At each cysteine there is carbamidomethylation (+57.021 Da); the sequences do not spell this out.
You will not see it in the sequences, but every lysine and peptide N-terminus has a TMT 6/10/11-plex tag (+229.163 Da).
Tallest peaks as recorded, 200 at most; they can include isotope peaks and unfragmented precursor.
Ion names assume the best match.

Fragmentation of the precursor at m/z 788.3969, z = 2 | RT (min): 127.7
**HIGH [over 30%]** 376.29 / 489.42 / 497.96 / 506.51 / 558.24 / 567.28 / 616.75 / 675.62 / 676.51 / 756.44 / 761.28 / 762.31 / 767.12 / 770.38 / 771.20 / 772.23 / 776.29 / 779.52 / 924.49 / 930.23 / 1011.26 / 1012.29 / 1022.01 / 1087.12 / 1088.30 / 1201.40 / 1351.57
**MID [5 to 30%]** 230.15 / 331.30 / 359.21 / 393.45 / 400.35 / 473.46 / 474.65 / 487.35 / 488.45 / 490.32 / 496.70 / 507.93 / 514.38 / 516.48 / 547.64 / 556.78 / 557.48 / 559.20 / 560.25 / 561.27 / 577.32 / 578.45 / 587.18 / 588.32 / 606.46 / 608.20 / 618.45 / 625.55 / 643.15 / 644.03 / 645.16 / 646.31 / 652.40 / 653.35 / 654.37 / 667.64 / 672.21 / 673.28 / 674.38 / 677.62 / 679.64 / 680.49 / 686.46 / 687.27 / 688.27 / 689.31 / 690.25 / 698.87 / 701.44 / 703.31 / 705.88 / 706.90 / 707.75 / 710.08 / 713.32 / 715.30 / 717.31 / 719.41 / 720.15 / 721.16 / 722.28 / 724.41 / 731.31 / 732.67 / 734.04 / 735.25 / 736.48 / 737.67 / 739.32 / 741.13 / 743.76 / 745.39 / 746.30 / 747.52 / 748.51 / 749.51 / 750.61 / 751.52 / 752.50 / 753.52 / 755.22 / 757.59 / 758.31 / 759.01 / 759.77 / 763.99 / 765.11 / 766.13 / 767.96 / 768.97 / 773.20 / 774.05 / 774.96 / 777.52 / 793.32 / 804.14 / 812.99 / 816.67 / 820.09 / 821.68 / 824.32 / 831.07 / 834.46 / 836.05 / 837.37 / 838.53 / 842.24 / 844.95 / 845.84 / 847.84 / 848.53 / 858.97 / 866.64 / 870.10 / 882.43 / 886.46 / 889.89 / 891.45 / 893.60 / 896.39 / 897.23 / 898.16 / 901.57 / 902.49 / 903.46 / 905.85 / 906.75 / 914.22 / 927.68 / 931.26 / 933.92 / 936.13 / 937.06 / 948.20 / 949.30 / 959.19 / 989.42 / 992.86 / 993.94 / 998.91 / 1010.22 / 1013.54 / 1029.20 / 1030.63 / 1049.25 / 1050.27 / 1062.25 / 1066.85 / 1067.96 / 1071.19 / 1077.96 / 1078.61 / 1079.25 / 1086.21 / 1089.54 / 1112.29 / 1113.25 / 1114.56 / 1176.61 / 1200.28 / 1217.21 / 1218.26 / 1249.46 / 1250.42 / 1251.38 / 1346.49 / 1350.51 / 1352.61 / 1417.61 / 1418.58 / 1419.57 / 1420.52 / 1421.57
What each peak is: y3 at 376.29; y4 at 489.42; y5 at 652.40; y7 at 930.23; b1 at 359.21; b4 at 646.31; b5 at 793.32; b6 at 924.49; a1 at 331.30; precursor-H2O++ at 779.52; y5 M+1 at 653.35; y7 M+1 at 931.26
Candidate peptides:
* EMGVFMYISNR (confidence 99%)
Mods: only the fixed ones | Monoisotopic mass: 1574.7788 Da | Protein match: Procollagen-lysine,2-oxoglutarate 5-dioxygenase 2 (PLOD2, O00469) | Residues: 499-509 | Organism: Homo sapiens

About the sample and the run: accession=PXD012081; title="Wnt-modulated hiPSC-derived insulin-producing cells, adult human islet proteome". Material from Homo sapiens was analysed. Enzyme used for proteolysis: trypsin. Measured on Orbitrap Fusion (CID). MS2 resolution: low (0.5 m/z tolerance).